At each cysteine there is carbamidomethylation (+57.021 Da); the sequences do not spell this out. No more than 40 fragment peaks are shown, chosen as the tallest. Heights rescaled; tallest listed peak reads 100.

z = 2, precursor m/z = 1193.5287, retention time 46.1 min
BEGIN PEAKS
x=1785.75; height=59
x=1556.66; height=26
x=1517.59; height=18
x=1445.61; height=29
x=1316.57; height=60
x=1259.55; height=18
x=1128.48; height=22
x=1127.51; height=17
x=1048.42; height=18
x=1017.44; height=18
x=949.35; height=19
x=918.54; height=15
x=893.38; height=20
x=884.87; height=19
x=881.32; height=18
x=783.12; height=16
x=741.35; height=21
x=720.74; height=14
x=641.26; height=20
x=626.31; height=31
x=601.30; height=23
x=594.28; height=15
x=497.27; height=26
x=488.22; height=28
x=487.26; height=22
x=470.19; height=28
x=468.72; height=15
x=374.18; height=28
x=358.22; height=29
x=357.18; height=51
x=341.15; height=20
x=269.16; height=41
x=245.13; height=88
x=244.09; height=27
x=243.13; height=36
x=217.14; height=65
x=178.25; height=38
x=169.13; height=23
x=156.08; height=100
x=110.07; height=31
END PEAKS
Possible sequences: {"IMLENPDQEGNQEFDEEVLH": "99%"}
Modified residues: none; Theoretical neutral mass: 2385.0431 Da; Precursor mass error: -0.1 ppm; Share of listed intensity explained: 81%
Annotation:
  110.07 immonium H
  156.08 y1
  217.14 a2
  243.13 int LE
  244.09 int EN
  245.13 b2
  269.16 y2
  341.15 int ENP
  357.18 int LEN
  358.22 b3
  374.18 int MLE
  470.19 int PDQE
  487.26 b4
  488.22 int MLEN
  497.27 y4
  601.30 b5
  626.31 y5
  741.35 y6
  884.87 y15-NH3^2
  893.38 y15^2
  1017.44 y8
  1127.51 b10
  1128.48 y9-NH3
  1259.55 y10
  1316.57 y11
  1445.61 y12
  1556.66 y13-NH3
  1785.75 y15

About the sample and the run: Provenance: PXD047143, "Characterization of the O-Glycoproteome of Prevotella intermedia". The sample was prepared from Prevotella intermedia ATCC 25611 = DSM 20706. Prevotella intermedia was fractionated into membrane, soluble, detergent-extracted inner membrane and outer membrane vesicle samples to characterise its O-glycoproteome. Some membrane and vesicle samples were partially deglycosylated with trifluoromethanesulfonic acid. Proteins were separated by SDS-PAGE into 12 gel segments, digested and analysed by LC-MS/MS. The sample: strain: ATCC 25611. Proteins were cut into peptides with trypsin. MS instrument: Orbitrap Fusion Lumos.